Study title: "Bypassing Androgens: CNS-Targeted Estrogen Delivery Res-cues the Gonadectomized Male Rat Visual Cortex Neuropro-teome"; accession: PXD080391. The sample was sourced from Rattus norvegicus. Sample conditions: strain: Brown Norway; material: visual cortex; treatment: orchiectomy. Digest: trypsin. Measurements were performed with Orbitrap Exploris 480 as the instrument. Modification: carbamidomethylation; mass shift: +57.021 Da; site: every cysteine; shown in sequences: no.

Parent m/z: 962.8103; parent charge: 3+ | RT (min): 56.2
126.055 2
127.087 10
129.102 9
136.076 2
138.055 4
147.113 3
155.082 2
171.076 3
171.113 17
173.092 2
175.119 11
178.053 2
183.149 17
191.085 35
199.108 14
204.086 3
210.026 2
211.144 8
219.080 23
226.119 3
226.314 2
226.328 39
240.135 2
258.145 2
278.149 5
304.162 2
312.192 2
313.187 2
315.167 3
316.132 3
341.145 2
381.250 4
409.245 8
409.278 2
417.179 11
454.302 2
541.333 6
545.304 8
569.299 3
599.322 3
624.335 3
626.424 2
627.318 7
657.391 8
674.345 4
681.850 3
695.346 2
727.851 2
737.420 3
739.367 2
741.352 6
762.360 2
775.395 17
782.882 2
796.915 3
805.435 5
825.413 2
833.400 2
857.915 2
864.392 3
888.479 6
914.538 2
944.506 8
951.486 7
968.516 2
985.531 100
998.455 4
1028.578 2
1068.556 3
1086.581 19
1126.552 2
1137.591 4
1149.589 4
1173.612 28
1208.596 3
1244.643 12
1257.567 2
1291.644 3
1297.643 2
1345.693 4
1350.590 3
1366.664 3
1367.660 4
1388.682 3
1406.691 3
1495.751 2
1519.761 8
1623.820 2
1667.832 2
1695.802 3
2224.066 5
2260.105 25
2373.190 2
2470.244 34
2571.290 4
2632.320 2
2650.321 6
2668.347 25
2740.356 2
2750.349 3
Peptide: M(ox)APTPIPTRSPSDSSTASTPITEQIER 0.99
Mods: oxidation on M1
Formula: C120H200N34O46S
Calculated monoisotopic mass: 2885.4077 Da
Cleavages seen: 20 of 26
From protein: Drebrin (Dbn1, Q07266)
Location: 374-400
Species: Rattus norvegicus
Labelled peaks: 985.53 y(8); 191.09 a(2); 2470.24 y(23); 1173.61 y(10); 2260.11 y(21); 2668.35 y(25); 219.08 b(2); 1086.58 y(9); 775.40 y(6); 183.15 int. PI-CO; 171.11 int. PT-CO; 199.11 int. PT; 1244.64 y(11); 417.18 b(4); 175.12 y(1); 211.14 int. PI; 409.25 int. PTPI; 545.30 y(4); 1519.76 y(14); 627.32 b(6); 888.48 y(7); 2650.32 y(25)-H2O; 2571.29 y(24); 674.35 y(5); 1345.69 y(12); 1367.66 b(13); 1695.80 b(17)-H2O; 316.13 b(3); 1068.56 b(10); 599.32 a(6); 155.08 b(2)-CH4SO; 2373.19 y(22); 727.85 b(14)++; 312.19 int. TPI; 304.16 y(2); 825.41 b(8); 173.09 int. TA; 762.36 b(15)-H2O++